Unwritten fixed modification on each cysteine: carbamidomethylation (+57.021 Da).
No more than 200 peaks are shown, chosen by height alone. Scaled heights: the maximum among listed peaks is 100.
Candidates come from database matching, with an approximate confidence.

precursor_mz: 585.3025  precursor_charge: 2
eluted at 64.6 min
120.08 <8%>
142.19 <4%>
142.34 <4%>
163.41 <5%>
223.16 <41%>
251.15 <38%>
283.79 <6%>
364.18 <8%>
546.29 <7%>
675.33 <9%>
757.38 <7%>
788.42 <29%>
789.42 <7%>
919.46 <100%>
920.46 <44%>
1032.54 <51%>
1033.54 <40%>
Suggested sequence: HLMLEEELR (very strong, 99%)
Error: -0.5 ppm | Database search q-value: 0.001 | Taxon: Homo sapiens | Neutral mass: 1168.590 Da | Cleavage: one end was not made by the enzyme
Matched peaks: a2 = 223.16, b2 = 251.15, b3-H2O = 364.18, y4 = 546.29, y5 = 675.33, y6 = 788.42, y6 M+1 = 789.42, y7 = 919.46, y7 M+1 = 920.46, y8 = 1032.54, y8 M+1 = 1033.54

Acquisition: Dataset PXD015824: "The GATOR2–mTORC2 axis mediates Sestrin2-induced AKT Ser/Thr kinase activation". Derived from Homo sapiens. Sample details: strain: HepG2; material: cell lysate; extract: anti-Flag pull-down; time: 24 h after adenovirus. Protease used: trypsin. Precursors were fragmented using HCD; instrument: Orbitrap Fusion.